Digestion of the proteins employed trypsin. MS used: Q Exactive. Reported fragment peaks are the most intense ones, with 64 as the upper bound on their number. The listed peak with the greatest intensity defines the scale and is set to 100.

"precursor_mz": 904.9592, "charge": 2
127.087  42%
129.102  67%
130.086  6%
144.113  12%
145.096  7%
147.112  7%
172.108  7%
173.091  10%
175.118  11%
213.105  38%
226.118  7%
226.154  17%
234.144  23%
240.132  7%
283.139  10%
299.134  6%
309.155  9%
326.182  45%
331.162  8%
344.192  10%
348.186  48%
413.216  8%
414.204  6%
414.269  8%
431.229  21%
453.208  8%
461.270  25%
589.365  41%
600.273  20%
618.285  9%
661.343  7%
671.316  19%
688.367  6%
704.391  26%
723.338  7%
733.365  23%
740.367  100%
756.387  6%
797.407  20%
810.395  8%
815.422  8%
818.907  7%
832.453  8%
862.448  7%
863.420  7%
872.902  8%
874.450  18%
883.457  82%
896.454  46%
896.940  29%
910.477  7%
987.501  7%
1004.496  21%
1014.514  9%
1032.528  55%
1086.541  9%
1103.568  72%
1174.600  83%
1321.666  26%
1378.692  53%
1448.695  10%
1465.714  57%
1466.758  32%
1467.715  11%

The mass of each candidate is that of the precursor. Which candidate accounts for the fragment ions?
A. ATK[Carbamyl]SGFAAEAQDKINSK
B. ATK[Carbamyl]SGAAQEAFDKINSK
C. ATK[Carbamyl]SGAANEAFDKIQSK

ATK[Carbamyl]SGFAAEAQDKINSK, candidate A. The counts of b and y ions that match are 18 for A, 15 for B and 11 for C.

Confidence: good, 85%
Marked peaks:
mz,ion
129.102,y1-H2O
130.086,y1-NH3
145.096,a2
147.112,y1
173.091,b2
234.144,y2
326.182,b3-H2O
331.162,y3-NH3
344.192,b3
348.186,y3
413.216,b4-H2O
461.270,y4
589.365,y5
618.285,b6-NH3
661.343,y12(2+)
704.391,y6
733.365,y14(2+)
810.395,y15-NH3(2+)
815.422,y7-NH3
818.907,y15(2+)
832.453,y7
896.454,precursor-NH3(2+)
1014.514,y9-H2O
1032.528,y9
1086.541,y10-NH3
1103.568,y10
1174.600,y11
1321.666,y12
1378.692,y13
1448.695,y14-NH3
1465.714,y14